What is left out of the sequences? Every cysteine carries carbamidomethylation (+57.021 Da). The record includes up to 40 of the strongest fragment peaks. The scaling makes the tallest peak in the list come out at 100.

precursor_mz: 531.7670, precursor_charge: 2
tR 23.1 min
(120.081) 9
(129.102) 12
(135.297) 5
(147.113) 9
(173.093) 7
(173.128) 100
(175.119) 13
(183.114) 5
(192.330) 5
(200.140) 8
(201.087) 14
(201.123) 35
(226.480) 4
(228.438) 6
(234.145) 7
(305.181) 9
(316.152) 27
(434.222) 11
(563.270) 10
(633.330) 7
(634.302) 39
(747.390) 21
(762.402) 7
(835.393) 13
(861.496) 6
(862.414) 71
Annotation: {"y1 +K": 147.113, "y2 +S": 234.145, "y3 +A": 305.181, "y4 +E": 434.222, "y5 +E": 563.270, "y6 +A": 634.302, "y7 +I": 747.390, "y8 +D": 862.414, "b2 +SL": 201.123, "b3 +D": 316.152, "y1-H2O": 129.102, "b2-H2O": 183.114, "a2": 173.128, "AE-CO internal": 173.093, "AE internal": 201.087}
Peptide call: SLDIAEEASK
Match confidence: 99%
Mods: none | Elemental formula: C44H75N11O19 | Monoisotopic mass: 1061.5241 Da | Share of listed intensity explained: 82% | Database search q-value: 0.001 | Measured neutral mass: 1061.519 Da

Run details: The sample material stems from Rattus norvegicus. The sample: material: decellularized polycaprolactone fiber reinforced biotube. Protease used: trypsin. Spectra were acquired by HCD fragmentation; the instrument was Orbitrap Fusion.